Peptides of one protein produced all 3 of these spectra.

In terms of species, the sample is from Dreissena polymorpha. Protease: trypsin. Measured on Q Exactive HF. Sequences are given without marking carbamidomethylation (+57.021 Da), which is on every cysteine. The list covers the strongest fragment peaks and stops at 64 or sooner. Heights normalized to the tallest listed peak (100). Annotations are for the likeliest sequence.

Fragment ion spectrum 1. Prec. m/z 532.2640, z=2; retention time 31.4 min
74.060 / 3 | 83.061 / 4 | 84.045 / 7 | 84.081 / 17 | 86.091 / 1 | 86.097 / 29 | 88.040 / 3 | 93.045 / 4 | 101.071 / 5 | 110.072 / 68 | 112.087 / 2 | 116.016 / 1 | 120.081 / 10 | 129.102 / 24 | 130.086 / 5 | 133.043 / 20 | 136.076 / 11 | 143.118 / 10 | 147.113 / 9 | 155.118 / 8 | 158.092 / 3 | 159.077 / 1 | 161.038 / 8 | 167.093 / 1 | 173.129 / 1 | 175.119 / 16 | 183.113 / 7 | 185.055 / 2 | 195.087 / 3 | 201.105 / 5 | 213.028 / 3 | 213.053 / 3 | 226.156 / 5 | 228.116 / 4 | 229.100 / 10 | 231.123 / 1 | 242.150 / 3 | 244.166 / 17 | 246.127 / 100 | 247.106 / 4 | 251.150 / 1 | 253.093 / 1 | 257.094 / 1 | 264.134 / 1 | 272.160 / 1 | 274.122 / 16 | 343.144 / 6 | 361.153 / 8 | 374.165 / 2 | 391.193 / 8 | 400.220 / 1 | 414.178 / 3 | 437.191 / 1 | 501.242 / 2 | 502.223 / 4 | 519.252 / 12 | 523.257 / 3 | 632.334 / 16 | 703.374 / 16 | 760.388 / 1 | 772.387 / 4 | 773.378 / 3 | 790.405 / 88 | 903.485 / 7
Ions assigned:
175.119,y1
391.193,y3
519.252,y4
632.334,y5
703.374,y6
790.405,y7
903.485,y8
274.122,b2
361.153,b3
158.092,y1-17
374.165,y3-17
501.242,y4-18
502.223,y4-17
772.387,y7-18
773.378,y7-17
343.144,b3-18
414.178,b4-18
133.043,a1
246.127,a2
523.257,parent-18(2+)
159.077,int. SA
242.150,int. LQ
272.160,int. LSA
400.220,int. SALQ
84.045,imm(E-18)
86.097,imm(L/I)
101.071,imm(Q)
112.087,imm(R-17)
Proposed peptide: CLSALQSER [99%]

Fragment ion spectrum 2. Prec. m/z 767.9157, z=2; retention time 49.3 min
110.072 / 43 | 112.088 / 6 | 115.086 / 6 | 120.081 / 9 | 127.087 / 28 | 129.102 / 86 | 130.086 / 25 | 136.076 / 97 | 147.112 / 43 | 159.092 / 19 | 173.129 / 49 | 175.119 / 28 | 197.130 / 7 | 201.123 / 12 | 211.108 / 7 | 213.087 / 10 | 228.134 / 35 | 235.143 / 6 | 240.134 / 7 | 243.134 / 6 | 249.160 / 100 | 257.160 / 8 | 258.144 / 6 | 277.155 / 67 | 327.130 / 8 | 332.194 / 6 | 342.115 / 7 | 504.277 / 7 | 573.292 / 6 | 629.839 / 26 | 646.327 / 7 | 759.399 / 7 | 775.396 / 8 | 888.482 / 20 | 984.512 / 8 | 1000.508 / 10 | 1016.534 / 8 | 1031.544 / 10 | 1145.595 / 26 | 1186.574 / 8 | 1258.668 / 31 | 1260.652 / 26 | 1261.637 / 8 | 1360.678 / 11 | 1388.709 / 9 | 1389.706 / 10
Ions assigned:
147.112,y1
332.194,y3
504.277,y5
775.396,y7
888.482,y8
1016.534,y9
1145.595,y10
573.292,y10(2+)
1258.668,y11
629.839,y11(2+)
277.155,b2
1031.544,b8
1260.652,b11
1388.709,b12
129.102,y1-18
130.086,y1-17
257.160,y2-18
258.144,y2-17
249.160,a2
759.399,parent-17(2+)
243.134,int. LE
112.088,imm(R-17)
136.076,imm(Y)
1389.706,b12 isotope
Proposed peptide: YLLEQIRDTAGQK [99%]

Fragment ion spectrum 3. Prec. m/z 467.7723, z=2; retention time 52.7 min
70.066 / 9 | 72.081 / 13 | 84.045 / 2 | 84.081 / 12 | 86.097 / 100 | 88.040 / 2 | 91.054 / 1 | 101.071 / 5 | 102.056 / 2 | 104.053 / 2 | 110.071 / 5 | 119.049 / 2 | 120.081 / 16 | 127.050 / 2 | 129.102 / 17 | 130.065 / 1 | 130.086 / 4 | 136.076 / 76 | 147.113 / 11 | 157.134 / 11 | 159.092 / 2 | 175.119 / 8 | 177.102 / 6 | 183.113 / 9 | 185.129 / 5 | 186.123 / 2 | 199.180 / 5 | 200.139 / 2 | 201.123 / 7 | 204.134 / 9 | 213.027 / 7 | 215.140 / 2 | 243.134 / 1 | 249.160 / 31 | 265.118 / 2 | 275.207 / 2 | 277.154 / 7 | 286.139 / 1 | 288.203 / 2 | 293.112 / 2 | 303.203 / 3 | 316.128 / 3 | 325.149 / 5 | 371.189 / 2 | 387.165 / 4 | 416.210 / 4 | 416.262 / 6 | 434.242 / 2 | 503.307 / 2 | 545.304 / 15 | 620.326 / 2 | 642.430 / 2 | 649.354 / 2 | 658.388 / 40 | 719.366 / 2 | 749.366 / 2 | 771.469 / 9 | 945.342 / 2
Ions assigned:
175.119,y1
288.203,y2
416.262,y3
545.304,y4
658.388,y5
771.469,y6
277.154,b2
249.160,a2
215.140,int. LE-28
243.134,int. LE
84.045,imm(E-18)
86.097,imm(L/I)
101.071,imm(Q)
102.056,imm(E)
136.076,imm(Y)
Proposed peptide: YLLEQIR [99%]

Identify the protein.
6-phosphogluconate dehydrogenase, decarboxylating (DPMN_119591, A0A9D4GMA0).

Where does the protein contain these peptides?
YLLEQIR (250-256), YLLEQIRDTAGQK (250-262), CLSALQSER (290-298).

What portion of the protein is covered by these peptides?
Covered: 22 of 484 residues = 5%.